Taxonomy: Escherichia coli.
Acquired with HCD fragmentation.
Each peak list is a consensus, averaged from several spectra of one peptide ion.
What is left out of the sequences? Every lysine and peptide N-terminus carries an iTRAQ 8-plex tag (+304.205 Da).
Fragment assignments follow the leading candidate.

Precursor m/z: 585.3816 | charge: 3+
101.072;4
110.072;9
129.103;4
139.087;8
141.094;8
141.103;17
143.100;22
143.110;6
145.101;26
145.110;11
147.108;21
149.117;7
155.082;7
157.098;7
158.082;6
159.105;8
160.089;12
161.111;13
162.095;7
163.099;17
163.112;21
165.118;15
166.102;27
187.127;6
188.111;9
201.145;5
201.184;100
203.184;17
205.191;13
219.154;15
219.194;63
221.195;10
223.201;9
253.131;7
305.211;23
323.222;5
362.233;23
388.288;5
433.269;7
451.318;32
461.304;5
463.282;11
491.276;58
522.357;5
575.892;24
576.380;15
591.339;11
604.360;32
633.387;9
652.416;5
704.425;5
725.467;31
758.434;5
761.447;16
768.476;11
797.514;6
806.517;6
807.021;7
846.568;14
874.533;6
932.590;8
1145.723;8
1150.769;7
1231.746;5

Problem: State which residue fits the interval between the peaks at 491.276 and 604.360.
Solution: The gap comes to 113.084. The residue that fits is leucine or isoleucine (L/I), residue mass 113.084.

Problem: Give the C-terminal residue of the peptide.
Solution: It is lysine (K).

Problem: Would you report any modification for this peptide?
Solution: No, nothing to report.

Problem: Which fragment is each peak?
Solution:
y1 +K: 451.318
y5: 1150.769
y5++: 575.892
b1 +G: 362.233
b2 +E: 491.276
b3 +I: 604.360
b5 +PG: 758.434
b7++ +LK: 652.416
a2: 463.282
intact tag: 305.211

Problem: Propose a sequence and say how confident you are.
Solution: GEIPGLKK (0.99)

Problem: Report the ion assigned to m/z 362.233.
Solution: m/z 362.233 is labelled b1, which refers to the first residue (G), charge 1+.

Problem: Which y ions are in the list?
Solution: y1 and y5.

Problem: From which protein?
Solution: Small ribosomal subunit protein uS14 (rpsN, P0AG59), residues 91 to 98.

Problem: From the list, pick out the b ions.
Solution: b1, b2, b3, b5 and b7.